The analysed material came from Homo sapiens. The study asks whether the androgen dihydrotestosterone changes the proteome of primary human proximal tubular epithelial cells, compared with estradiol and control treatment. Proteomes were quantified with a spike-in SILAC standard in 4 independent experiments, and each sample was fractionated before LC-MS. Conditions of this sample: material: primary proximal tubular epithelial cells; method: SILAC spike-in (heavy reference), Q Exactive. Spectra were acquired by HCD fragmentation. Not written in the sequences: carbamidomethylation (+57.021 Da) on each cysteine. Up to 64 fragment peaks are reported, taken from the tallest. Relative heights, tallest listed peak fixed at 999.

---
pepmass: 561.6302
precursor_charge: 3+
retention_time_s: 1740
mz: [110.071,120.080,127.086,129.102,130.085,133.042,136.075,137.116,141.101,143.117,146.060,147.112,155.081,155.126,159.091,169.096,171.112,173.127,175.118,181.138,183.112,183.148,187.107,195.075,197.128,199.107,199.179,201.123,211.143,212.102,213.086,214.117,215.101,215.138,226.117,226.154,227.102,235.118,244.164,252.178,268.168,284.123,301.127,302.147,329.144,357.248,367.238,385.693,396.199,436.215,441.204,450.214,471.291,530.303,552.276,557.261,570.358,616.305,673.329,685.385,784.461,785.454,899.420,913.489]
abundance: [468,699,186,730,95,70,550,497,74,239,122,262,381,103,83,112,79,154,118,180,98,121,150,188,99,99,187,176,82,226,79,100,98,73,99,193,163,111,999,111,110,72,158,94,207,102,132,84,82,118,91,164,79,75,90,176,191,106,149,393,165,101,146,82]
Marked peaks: 147.112: y1, 244.164: y2, 357.248: y3, 471.291: y4, 570.358: y5, 685.385: y6, 913.489: y8, 155.081: b2, 302.147: b3, 616.305: b6, 673.329: b7, 385.693: b8++, 899.420: b9, 450.214: b9++, 557.261: b11++, 129.102: y1-H2O, 130.085: y1-NH3, 226.154: y2-H2O, 441.204: b9-H2O++, 127.086: a2, 284.123: int. EGP, 329.144: int. DVN, 120.080: imm(F)
Peptide: PGFKGEGPEVDVNLPK
P(correct): 99%
Next best: nothing close
PTMs: none
Calculated monoisotopic mass: 1681.8675 Da
Mass error: +0.7 ppm
Bond coverage: 12 of 15
Order not shown by the fragments: P1-G2, K4-E6